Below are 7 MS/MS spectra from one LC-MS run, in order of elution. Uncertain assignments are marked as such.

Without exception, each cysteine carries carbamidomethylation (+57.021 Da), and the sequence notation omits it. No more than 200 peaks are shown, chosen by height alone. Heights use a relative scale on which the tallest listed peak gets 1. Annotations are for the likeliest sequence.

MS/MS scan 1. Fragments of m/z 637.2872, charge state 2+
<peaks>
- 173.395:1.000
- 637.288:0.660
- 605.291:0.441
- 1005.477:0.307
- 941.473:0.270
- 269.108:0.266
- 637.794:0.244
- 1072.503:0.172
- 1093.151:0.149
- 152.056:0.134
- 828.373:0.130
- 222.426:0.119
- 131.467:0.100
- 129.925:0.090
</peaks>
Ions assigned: precursor²⁺ at 637.288; precursor-CH4SO²⁺ at 605.291; y9 at 1005.477; y9-CH4SO at 941.473; b2 at 269.108; precursor²⁺ 13C at 637.794; y10-CH4SO at 1072.503
Candidate peptides:
  HMLEM[Oxidation]EASGPR - 60%

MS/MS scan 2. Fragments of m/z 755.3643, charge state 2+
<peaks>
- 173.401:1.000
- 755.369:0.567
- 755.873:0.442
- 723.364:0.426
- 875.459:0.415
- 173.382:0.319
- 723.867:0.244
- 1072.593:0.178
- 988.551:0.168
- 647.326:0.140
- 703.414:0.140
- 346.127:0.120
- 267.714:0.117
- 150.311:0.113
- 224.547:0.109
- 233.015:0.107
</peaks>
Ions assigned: precursor²⁺ at 755.369; precursor²⁺ 13C at 755.873; precursor-CH4SO²⁺ at 723.364; y8 at 875.459; precursor-CH4SO²⁺ 13C at 723.867; y9 at 988.551; y12²⁺ at 647.326; y6 at 703.414
Candidate peptides:
  SEGM[Oxidation]TLGDTIADRK - 90%

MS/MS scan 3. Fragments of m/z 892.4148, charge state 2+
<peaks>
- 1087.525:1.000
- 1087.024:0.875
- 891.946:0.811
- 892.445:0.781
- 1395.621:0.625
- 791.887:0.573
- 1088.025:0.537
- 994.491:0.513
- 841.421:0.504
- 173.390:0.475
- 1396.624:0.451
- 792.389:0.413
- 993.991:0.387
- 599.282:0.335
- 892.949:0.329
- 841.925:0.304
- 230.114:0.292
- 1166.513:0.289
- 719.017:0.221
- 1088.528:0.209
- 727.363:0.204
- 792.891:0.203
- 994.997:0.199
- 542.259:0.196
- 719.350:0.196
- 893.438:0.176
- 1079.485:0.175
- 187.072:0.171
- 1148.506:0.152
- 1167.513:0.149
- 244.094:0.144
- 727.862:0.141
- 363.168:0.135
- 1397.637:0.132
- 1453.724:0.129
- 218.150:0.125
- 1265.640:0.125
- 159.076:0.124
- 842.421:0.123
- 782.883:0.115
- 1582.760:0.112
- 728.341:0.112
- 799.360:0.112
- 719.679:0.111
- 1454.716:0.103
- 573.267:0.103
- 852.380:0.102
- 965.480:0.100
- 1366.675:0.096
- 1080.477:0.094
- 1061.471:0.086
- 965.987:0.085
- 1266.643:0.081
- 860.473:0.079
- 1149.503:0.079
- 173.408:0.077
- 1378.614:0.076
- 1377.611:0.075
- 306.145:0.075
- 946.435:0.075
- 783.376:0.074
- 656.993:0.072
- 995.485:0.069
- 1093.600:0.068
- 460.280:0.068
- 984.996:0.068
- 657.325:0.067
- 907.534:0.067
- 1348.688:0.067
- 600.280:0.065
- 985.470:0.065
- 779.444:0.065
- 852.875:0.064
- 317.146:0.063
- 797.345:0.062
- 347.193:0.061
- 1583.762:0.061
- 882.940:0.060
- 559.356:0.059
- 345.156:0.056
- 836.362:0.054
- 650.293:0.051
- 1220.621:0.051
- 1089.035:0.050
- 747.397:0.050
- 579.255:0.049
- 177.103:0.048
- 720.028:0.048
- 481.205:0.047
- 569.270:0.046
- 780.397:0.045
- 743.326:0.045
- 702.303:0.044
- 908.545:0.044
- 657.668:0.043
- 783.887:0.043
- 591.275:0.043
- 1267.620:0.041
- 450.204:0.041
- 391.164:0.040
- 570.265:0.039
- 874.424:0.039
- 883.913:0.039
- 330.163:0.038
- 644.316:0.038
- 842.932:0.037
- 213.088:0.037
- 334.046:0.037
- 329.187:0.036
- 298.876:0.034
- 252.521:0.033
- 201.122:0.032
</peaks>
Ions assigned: -
Candidate peptides: unknown

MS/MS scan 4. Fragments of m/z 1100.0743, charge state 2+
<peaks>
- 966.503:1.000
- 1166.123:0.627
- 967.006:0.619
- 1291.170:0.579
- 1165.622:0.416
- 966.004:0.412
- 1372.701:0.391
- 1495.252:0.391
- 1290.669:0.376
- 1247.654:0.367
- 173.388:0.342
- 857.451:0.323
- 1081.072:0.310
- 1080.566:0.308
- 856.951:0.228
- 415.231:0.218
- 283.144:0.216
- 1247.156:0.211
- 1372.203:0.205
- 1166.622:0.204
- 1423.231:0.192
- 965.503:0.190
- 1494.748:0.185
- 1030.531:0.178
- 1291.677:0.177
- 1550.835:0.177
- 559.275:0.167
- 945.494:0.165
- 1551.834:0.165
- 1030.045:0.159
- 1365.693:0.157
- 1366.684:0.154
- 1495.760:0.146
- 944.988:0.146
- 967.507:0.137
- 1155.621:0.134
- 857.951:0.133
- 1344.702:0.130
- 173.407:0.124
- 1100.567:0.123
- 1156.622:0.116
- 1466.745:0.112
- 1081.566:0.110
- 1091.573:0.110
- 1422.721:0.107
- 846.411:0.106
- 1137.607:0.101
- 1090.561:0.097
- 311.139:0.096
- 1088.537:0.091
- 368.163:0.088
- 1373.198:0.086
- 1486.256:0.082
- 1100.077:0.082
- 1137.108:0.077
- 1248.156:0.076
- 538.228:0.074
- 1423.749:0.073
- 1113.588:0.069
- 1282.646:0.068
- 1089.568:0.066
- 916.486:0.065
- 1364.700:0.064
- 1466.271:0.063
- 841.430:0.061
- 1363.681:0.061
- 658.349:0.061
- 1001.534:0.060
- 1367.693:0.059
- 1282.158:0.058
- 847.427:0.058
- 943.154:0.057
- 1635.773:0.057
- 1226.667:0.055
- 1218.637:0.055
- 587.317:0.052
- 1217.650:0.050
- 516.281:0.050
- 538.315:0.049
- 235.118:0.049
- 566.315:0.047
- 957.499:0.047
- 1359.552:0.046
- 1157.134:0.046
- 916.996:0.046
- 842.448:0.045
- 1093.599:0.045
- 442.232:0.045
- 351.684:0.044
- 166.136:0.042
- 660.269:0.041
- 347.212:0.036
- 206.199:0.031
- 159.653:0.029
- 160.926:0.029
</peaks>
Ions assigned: -
Candidate peptides: unassigned

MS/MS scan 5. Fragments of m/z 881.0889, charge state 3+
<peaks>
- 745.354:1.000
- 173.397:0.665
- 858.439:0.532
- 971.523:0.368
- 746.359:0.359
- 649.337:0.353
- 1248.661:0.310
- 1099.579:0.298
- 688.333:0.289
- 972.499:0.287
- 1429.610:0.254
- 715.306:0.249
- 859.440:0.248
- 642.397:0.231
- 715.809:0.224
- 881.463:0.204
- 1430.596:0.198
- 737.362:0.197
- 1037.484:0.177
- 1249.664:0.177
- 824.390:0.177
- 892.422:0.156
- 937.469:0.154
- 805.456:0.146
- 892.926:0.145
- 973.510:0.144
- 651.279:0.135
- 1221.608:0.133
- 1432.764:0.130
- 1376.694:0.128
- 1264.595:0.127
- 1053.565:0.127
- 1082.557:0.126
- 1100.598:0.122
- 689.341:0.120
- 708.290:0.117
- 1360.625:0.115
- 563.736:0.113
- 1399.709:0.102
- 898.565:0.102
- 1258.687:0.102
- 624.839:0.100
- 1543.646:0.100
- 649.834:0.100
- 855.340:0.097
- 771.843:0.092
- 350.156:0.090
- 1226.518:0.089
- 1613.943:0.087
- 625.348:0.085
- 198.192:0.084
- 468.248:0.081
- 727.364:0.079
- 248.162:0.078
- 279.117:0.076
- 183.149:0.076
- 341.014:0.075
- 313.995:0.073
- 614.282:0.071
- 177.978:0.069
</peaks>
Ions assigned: y7 at 745.354; y8 at 858.439; y9 at 971.523; y7 13C at 746.359; y10 at 1099.579; y6 at 688.333; b14 at 1429.610; y8 13C at 859.440; b6 at 651.279; y10-NH3 at 1082.557; y6 13C at 689.341; b8 at 855.340; b3 at 350.156; y4 at 468.248; y2 at 248.162; b2 at 279.117; y5-NH3 at 614.282
Candidate peptides:
  MFASDVGM[Oxidation]STTVDALQLLGGYGYTK - 99%

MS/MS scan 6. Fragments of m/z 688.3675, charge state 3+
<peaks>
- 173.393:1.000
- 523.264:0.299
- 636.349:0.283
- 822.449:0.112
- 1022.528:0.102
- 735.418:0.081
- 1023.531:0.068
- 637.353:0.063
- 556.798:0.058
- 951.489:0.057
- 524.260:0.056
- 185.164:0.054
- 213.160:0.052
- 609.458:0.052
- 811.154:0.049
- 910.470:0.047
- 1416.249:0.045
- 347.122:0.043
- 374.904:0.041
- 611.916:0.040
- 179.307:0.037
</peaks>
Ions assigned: y4 at 523.264; y5 at 636.349; y7 at 822.449; y9 at 1022.528; y6 at 735.418; y9 13C at 1023.531; y5 13C at 637.353; y8 at 951.489; a2 at 185.164; b2 at 213.160; b9-H2O at 910.470
Candidate peptides:
  VLASMEPLSLAESVLGQYR - 90%

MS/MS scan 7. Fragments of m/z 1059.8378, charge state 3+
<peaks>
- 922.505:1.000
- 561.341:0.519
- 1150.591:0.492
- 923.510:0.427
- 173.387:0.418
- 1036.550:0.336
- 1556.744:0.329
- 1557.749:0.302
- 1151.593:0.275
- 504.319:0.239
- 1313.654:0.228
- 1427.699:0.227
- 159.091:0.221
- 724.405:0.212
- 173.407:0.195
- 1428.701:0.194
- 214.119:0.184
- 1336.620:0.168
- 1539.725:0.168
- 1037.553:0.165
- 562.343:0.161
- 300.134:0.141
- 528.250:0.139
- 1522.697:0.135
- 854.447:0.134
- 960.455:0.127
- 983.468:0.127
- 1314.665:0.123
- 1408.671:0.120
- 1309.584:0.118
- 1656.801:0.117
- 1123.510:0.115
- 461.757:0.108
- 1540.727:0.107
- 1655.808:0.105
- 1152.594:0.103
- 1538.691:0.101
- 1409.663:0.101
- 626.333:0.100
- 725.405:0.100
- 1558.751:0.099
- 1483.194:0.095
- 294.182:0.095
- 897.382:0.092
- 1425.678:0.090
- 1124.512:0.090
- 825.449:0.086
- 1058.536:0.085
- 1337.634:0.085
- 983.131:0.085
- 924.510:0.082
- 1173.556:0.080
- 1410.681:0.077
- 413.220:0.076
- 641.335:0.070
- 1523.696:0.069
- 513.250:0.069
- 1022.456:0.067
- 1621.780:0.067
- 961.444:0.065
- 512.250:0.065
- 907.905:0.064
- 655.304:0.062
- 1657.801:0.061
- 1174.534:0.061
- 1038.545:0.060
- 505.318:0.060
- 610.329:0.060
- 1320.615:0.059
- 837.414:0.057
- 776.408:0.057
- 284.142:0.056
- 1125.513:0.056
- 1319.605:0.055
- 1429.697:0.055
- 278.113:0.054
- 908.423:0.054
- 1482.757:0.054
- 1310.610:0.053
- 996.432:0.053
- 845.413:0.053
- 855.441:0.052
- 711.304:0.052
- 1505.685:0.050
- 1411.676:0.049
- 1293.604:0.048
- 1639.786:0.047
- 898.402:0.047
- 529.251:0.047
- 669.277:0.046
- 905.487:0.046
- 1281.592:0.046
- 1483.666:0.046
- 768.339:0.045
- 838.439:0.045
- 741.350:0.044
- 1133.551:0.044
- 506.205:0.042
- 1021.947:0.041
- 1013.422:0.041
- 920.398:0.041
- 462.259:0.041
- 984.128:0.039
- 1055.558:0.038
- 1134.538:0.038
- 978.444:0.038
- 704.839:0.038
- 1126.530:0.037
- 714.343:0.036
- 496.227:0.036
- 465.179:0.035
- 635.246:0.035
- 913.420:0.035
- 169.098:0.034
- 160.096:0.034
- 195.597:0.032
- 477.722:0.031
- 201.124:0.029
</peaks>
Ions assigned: -
Candidate peptides: unknown

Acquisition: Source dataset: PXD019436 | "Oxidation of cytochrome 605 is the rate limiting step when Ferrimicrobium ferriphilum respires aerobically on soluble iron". Sample from Ferrimicrobium acidiphilum DSM 19497. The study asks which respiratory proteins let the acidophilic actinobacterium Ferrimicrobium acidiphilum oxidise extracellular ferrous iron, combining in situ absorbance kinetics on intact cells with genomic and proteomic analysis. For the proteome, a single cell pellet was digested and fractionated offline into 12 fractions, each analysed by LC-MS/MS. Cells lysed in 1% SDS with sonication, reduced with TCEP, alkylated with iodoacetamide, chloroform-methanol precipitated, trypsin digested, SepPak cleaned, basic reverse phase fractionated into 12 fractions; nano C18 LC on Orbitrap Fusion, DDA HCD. Experimental condition: run type: fraction series; strain: DSM 19497; material: cells; fraction: basic reverse phase fraction 05. Digestion enzyme: trypsin. Fragmentation by HCD; spectra measured on Orbitrap Fusion.